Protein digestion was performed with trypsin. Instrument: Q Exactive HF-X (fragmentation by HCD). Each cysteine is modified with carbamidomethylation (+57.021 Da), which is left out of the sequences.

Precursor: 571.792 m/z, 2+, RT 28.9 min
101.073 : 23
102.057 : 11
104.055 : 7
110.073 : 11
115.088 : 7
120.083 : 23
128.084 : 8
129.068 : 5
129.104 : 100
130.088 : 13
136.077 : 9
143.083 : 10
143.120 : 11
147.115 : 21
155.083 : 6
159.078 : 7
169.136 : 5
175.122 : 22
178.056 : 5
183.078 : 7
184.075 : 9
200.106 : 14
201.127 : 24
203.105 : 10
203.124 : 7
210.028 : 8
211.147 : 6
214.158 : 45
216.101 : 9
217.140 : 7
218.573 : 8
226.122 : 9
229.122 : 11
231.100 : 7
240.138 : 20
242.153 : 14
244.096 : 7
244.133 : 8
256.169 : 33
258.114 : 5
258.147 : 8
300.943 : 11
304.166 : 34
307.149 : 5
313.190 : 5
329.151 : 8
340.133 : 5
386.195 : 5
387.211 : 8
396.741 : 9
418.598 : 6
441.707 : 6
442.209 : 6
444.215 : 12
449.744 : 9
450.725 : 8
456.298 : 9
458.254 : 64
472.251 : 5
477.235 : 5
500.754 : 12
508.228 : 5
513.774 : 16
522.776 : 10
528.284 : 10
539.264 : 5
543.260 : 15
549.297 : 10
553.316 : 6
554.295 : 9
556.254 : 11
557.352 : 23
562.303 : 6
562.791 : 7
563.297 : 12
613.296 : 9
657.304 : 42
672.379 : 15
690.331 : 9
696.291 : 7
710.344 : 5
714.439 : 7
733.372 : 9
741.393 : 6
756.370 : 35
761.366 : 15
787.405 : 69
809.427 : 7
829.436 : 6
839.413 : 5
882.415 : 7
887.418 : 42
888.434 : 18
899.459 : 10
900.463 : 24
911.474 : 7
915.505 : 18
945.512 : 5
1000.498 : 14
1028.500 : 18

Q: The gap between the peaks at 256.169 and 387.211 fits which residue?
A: The residue mass of methionine (M) is 131.040, which matches the gap of 131.042.

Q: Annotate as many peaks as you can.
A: 175.122 is y1, 304.166 is y2, 556.254 is y4, 657.304 is y5, 756.370 is y6, 887.418 is y7, 444.215 is y7^2, 1000.498 is y8, 500.754 is y8^2, 143.083 is b2, 256.169 is b3, 387.211 is b4, 839.413 is b8, 115.088 is a2, 562.791 is precursor-H2O^2, 102.057 is imm(E), 104.055 is imm(M), 110.073 is imm(H)

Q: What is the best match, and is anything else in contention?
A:
  AAIMVTHDER - 99%